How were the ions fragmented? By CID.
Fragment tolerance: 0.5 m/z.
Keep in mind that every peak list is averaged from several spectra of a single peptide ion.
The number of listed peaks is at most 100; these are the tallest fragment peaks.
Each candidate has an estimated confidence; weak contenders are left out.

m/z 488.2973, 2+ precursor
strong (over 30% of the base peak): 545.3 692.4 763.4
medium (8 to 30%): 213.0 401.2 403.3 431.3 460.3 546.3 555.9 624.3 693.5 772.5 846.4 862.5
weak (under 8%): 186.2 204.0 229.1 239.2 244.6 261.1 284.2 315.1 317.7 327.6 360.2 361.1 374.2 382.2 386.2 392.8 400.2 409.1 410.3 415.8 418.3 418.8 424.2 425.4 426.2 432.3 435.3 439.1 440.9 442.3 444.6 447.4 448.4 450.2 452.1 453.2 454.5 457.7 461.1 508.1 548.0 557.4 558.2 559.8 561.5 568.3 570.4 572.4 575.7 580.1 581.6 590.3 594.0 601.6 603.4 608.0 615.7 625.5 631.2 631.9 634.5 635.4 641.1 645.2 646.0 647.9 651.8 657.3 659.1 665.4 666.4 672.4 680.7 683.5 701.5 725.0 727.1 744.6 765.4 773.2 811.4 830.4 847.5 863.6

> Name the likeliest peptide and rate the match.
LVAFELVGK
Match confidence: 0.99

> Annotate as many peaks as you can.
213.0,b2
284.2,b3
403.3,a4
431.3,b4
432.3,b4 13C
545.3,y5
546.3,y5 13C
692.4,y6
693.5,y6 13C
763.4,y7
772.5,b7
862.5,y8
863.6,y8 13C

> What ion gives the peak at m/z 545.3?
Peak m/z 545.3 -> y5: the last 5 residues (ELVGK), charge 1+.

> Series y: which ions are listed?
y5, y6, y7 and y8.